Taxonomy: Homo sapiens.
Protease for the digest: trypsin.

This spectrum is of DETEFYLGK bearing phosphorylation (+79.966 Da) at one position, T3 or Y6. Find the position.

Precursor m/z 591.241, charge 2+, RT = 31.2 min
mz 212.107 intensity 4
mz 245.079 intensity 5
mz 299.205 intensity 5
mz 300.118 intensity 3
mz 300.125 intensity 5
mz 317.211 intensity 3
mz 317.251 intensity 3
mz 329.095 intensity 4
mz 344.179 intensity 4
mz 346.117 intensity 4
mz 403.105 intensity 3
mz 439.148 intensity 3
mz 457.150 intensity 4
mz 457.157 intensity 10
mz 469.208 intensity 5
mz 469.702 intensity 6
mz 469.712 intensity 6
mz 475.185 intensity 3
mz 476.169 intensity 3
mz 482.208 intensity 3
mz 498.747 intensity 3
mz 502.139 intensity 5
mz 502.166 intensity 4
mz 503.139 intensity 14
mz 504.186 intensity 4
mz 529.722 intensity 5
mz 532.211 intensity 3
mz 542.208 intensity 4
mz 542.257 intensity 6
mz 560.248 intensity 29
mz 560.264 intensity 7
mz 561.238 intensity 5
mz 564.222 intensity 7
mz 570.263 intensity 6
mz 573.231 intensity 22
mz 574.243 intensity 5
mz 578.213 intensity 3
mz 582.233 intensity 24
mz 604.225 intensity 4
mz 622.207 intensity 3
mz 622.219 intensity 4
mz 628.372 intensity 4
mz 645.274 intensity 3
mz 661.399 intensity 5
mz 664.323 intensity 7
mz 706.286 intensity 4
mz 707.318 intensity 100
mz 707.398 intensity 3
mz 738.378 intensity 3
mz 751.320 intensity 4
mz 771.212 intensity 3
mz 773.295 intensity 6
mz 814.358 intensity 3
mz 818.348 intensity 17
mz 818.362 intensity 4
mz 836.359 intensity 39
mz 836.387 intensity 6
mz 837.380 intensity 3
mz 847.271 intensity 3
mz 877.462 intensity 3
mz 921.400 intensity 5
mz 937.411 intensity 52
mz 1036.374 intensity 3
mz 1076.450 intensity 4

Modified at Y6: DETEFY[Phospho]LGK. Fits Y6, not T3: y4 at 560.248, y5 at 707.318 and y6 at 836.359.

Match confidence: 99%
Fragment annotation:
- b2, 245.079
- b4-H2O, 457.157
- y7^2, 469.208
- prec-H3PO4^2, 542.257
- y4, 560.248
- prec-H2O^2, 582.233
- b5-H2O, 604.225
- y5, 707.318
- y6-H2O, 818.348
- y6, 836.359
- y7, 937.411